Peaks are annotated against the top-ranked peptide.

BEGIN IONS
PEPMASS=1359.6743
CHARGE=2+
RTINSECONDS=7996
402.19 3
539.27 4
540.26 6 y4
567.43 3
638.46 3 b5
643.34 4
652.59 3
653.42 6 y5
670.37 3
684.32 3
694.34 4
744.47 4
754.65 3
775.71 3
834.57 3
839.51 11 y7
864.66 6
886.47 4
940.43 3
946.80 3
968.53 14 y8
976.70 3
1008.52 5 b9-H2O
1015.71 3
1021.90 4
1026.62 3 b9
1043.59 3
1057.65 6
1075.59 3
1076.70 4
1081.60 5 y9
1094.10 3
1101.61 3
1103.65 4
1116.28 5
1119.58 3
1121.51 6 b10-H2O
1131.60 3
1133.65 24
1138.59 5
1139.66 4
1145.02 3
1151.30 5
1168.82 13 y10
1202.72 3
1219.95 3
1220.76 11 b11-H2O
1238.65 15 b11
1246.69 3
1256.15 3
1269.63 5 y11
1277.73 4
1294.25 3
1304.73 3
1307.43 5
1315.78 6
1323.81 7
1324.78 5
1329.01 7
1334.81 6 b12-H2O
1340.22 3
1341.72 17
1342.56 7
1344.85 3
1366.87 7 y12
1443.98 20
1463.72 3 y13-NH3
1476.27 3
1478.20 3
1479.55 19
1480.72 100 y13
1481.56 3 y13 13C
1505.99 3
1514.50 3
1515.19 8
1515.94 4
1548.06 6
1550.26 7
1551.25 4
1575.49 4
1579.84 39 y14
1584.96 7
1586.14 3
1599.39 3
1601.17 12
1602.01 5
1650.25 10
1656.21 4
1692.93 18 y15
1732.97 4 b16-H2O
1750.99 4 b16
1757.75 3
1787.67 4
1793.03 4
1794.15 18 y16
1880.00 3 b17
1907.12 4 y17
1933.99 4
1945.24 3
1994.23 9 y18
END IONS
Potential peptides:
  YPEFTSSLTLVNPTSIEGELPEER[Label:13C(6)15N(4)] (99%)
Modified residues: a heavy SILAC label on R24
Molecular formula: C114[13C]6H186N24[15N]4O43
Theoretical neutral mass: 2717.3311 Da
Error: +1.1 ppm
Share of listed intensity explained: 46%
Cleavages seen: 15 of 23
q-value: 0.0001
Protein: Hydrolase (NWMN_0584, A0A0H3K7C3)
Protein positions: 106-129
Neutral mass: 2717.334 Da
Order not shown by the fragments: Y1-T5, G18-E19, P21-R24

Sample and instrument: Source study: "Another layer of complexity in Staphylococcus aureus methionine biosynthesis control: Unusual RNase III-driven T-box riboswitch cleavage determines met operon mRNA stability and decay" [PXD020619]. Taxon: Staphylococcus aureus subsp. aureus str. Newman. The proteins were cleaved with trypsin. Which fragmentation method? CID. Fragment tolerance: 0.5 m/z.